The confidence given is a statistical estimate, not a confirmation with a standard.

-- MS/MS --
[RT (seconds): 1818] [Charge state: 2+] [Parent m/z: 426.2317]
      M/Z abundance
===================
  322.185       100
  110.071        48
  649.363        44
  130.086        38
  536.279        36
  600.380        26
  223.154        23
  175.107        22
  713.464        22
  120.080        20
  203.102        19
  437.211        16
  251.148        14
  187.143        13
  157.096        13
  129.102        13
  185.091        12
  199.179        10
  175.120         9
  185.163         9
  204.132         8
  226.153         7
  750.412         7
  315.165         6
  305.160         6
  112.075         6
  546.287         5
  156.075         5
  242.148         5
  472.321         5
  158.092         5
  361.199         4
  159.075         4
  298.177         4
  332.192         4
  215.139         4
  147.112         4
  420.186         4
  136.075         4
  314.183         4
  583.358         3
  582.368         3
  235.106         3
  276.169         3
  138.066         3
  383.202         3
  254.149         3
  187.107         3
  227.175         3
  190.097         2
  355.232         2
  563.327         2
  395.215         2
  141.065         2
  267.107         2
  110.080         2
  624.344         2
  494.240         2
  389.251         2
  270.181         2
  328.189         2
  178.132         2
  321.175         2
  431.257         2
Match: TTIVDFR
Reliability: 0.99
Monoisotopic mass: 850.4549 Da; Mass error: -7.1 ppm; Matched intensity: 48%; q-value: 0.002; Precursor neutral mass: 850.449 Da; Stretches of unproven order: none
Fragment annotation: 120.080 = imm F, 158.092 = y1-NH3, 175.107 = a2, 175.120 = y1, 185.091 = b2-H2O, 187.143 = int(TI-CO), 203.102 = b2, 215.139 = int(TI), 298.177 = b3-H2O, 305.160 = y2-NH3, 322.185 = y2, 420.186 = y3-NH3, 437.211 = y3, 536.279 = y4, 649.363 = y5, 750.412 = y6
Apparently also in the isolation window: FKLITEDVQGK/3 at m/z 426.57, with 147.112 = y1, 204.132 = y2, 276.169 = b2, 332.192 = y3, 389.251 = b3, 431.257 = y4, 546.287 = y5

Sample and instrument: The digestion used trypsin. The peptide ions were fragmented by HCD; the mass spectrometer was Orbitrap Exploris 480.